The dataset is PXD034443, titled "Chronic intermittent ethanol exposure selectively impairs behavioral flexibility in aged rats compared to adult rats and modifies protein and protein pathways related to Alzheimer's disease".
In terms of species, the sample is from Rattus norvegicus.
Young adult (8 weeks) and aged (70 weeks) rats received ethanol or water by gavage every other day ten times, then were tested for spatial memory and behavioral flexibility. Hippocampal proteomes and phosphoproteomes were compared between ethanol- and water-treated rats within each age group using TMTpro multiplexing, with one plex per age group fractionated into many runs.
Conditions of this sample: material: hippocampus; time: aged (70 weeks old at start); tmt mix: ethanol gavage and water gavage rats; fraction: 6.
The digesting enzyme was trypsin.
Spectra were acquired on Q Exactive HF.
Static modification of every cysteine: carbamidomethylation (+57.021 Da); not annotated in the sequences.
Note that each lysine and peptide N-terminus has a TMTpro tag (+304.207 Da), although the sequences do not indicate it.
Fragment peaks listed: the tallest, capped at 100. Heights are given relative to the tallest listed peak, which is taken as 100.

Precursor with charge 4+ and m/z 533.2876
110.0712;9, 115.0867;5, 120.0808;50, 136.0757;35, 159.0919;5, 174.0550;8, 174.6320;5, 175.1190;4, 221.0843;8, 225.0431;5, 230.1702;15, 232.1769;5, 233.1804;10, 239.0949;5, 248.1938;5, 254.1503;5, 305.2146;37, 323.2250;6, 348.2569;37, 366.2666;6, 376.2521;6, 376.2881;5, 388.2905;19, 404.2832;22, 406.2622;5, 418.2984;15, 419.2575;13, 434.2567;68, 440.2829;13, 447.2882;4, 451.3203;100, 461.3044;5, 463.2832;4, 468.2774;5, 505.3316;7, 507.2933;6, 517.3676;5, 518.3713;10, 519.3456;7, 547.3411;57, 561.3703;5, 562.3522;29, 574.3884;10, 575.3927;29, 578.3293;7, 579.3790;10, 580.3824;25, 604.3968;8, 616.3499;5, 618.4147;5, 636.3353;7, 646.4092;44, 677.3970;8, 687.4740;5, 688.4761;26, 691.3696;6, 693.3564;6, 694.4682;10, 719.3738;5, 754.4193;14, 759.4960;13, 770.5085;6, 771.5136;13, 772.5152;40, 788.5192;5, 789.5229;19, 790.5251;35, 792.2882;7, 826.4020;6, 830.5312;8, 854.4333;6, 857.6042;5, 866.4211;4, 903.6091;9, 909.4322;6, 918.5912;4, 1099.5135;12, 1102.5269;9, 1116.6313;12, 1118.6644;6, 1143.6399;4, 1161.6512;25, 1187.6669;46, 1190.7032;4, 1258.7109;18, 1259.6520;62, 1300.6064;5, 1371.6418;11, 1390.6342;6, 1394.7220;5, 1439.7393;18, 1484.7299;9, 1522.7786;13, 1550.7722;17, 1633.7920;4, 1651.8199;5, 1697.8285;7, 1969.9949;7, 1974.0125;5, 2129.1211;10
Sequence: ELVLALYDYQEK + a calcium ion in place of two protons (+37.947 Da) (site open)
Probability: 90%
Identified fragments: 136.0757: imm(Y); 305.2146: cleaved tag; 406.2622: a1; 434.2567: b1; 451.3203: y1; 519.3456: a2; 547.3411: b2; 562.3522: y2-18; 618.4147: a3; 646.4092: b3; 759.4960: b4; 830.5312: b5; 1259.6520: b8; 1300.6064: y7; 1371.6418: y8; 1484.7299: y9; 1522.7786: a10; 1550.7722: b10